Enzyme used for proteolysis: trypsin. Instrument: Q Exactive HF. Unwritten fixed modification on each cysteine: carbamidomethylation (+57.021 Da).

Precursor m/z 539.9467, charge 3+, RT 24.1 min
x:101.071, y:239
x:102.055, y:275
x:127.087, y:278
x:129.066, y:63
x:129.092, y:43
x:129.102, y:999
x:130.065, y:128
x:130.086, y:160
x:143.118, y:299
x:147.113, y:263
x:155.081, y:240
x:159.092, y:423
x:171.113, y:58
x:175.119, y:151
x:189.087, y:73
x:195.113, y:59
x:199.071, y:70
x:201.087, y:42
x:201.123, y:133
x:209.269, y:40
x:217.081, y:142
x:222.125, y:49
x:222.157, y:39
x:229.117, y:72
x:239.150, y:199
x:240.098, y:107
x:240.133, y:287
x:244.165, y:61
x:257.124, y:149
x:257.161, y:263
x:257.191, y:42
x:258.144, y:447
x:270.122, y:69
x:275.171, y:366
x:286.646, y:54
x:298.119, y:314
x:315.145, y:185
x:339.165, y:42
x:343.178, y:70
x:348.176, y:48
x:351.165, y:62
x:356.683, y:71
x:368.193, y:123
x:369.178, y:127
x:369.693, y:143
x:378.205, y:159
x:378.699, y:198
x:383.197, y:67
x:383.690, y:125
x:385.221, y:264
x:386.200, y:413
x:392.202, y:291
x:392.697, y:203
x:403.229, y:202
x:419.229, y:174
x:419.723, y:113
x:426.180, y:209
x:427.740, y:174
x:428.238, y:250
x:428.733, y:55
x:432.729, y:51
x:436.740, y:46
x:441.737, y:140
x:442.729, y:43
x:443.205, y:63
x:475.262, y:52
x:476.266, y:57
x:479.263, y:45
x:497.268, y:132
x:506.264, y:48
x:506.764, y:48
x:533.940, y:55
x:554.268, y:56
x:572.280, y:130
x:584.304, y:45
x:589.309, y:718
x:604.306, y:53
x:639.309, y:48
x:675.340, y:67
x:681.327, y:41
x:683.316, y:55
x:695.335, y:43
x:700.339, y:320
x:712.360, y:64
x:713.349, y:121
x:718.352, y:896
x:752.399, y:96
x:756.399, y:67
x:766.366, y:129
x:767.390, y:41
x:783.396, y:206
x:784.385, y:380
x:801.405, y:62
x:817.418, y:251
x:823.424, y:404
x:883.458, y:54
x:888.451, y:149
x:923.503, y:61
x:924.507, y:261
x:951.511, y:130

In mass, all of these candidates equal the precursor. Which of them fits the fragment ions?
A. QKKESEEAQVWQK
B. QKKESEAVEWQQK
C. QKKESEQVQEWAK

It's B: QKKESEAVEWQQK. Per candidate, the matched b and y ions number 5 for A, 9 for B and 5 for C.

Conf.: 0.99
Ion assignments:
a1: 101.071
immonium E: 102.055
y1-H2O: 129.102
y1-NH3: 130.086
AV-CO internal: 143.118
y1: 147.113
immonium W: 159.092
AV internal: 171.113
ES-CO internal: 189.087
ES-H2O internal: 199.071
EA internal: 201.087
VE-CO internal: 201.123
ES internal: 217.081
VE internal: 229.117
b2-H2O: 239.150
b2-NH3: 240.133
QQ internal: 257.124
b2: 257.161
y2-NH3: 258.144
y2: 275.171
y4-NH3++: 286.646
WQ internal: 315.145
y5-NH3++: 351.165
b6-H2O++: 356.683
y3-H2O: 385.221
y3-NH3: 386.200
b7-H2O++: 392.202
b7-NH3++: 392.697
y3: 403.229
b8-H2O++: 441.737
WQQ internal: 443.205
b4-NH3: 497.268
b9-H2O++: 506.264
b9-H2O++ isotope: 506.764
precursor-H2O+++: 533.940
y4-NH3: 572.280
b5-NH3: 584.304
y4: 589.309
y5-H2O: 700.339
b6-H2O: 712.360
b6-NH3: 713.349
y5: 718.352
b7-H2O: 783.396
b7-NH3: 784.385
b7: 801.405
y6: 817.418
b8-NH3: 883.458
y7: 888.451